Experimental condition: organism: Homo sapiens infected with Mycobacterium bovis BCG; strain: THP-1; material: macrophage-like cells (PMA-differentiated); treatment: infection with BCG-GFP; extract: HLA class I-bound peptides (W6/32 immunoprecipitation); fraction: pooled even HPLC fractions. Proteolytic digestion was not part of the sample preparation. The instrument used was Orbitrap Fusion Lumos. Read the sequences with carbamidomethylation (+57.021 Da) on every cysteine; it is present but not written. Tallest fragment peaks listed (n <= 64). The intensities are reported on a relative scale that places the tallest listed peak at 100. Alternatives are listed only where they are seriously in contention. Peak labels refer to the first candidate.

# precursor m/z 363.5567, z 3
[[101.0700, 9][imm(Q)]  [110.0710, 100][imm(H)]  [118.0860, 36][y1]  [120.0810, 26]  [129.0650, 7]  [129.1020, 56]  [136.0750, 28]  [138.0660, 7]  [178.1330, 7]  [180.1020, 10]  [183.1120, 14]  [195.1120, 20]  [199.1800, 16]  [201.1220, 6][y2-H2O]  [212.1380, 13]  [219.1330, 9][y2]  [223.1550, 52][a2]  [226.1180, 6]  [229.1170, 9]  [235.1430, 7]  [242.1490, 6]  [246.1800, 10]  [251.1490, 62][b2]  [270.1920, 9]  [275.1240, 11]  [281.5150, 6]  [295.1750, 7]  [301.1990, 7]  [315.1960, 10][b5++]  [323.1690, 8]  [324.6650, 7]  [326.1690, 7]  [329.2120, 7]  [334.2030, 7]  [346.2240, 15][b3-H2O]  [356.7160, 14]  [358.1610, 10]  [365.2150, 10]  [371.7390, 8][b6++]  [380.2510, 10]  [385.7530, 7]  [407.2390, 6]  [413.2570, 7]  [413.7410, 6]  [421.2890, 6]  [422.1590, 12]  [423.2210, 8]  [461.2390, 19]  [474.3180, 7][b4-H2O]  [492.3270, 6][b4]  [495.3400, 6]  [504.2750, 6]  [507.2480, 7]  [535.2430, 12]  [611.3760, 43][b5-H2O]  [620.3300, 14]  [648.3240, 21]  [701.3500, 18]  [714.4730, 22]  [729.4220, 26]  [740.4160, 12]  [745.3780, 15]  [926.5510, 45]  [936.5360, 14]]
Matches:
#1 HLIKHLQTV - near certain
Monoisotopic mass: 1087.6502 Da | Precursor error: -1.8 ppm | Cleavages seen: 6 of 8 | Protein match: Kynurenine--oxoglutarate transaminase 3 (KYAT3, Q6YP21) | Residues: 297-305 | Precursor neutral mass: 1087.648 Da | Stretches of unproven order: H1-L2, I3-K4